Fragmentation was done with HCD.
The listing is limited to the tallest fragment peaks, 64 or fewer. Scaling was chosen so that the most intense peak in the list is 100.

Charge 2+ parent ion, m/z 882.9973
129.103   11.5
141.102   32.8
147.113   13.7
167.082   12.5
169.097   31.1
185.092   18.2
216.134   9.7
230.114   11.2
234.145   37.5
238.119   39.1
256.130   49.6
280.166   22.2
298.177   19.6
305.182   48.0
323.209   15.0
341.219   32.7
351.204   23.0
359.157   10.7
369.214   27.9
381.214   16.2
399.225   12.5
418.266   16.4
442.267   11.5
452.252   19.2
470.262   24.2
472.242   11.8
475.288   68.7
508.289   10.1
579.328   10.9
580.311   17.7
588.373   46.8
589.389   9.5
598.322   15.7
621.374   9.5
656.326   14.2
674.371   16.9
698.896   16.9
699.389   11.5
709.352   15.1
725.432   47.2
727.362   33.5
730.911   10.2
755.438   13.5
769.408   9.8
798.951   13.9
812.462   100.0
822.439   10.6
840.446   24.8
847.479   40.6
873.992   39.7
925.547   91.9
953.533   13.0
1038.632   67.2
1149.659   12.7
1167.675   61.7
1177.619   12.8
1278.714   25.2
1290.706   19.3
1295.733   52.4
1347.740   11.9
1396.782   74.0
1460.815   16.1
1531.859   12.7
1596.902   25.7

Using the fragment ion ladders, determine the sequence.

The precursor ion (m/z 882.9973, charge 2+) has a neutral mass of 1763.980 Da.

Reading the y ions from the C-terminus, with water plus a proton (19.018) as the start:
y1 147.113: +128.095 = K
y2 234.145: +87.032 = S
y3 305.182: +71.037 = A
y4 418.266: +113.084 = L/I
y5 475.288: +57.022 = G
y6 588.373: +113.085 = L/I
y7 725.432: +137.059 = H
y8 812.462: +87.030 = S
y9 925.547: +113.085 = L/I
y10 1038.632: +113.085 = L/I
y11 1167.675: +129.043 = E
y12 1295.733: +128.058 = Q
y13 1396.782: +101.049 = T
y15 1596.902: +200.120 = tentatively L/I + S, or T + V, order unknown
Mass difference, last y ion to MH+: 168.09 = tentatively A + P, order unknown

b series from the N-terminal end, starting value H+ (1.007):
b2 169.097: +168.090 = tentatively A + P, order unknown
b3 256.130: +87.033 = S
b4 369.214: +113.084 = L/I
b5 470.262: +101.048 = T
b6 598.322: +128.060 = Q
b7 727.362: +129.040 = E
b8 840.446: +113.084 = L/I
b9 953.533: +113.087 = L/I
b11 1177.619: +224.086 = tentatively H + S, order unknown
b12 1290.706: +113.087 = L/I
b13 1347.740: +57.034 = G
b14 1460.815: +113.075 = L/I
b15 1531.859: +71.044 = A
From the final b ion to the whole peptide (MH+ minus water): 215.12 = tentatively K + S, order unknown

Putting the steps together: <168.090>SLTQELLSHLGLASK. This is not a full sequence. Each L may be isoleucine.

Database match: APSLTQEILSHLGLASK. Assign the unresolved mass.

- AP: calculated 168.090, observed 168.090
Whole peptide: calculated 1763.978 Da, measured 1763.980.

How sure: almost certain, 99%
Fragment annotation: 129.103 is y1-H2O; 141.102 is a2; 147.113 is y1; 167.082 is PS-H2O internal; 169.097 is b2; 185.092 is PS internal; 216.134 is y2-H2O; 230.114 is TQ internal; 234.145 is y2; 238.119 is b3-H2O; 256.130 is b3; 280.166 is PSL-H2O internal; 298.177 is PSL internal; 305.182 is y3; 341.219 is a4; 351.204 is b4-H2O; 359.157 is TQE internal; 369.214 is b4; 399.225 is PSLT internal; 418.266 is y4; 442.267 is a5; 452.252 is b5-H2O; 470.262 is b5; 472.242 is LTQE internal; 475.288 is y5; 580.311 is b6-H2O; 588.373 is y6; 598.322 is b6; 656.326 is PSLTQE internal; 674.371 is b13++; 698.896 is y13++; 709.352 is b7-H2O; 725.432 is y7; 727.362 is b7; 730.911 is b14++; 755.438 is y14++; 798.951 is y15++; 812.462 is y8; 822.439 is b8-H2O; 840.446 is b8; 847.479 is y16++; 873.992 is precursor-H2O++; 925.547 is y9; 953.533 is b9; 1038.632 is y10; 1149.659 is y11-H2O; 1167.675 is y11; 1177.619 is b11; 1278.714 is y12-NH3; 1290.706 is b12; 1295.733 is y12; 1347.740 is b13; 1396.782 is y13; 1460.815 is b14; 1531.859 is b15; 1596.902 is y15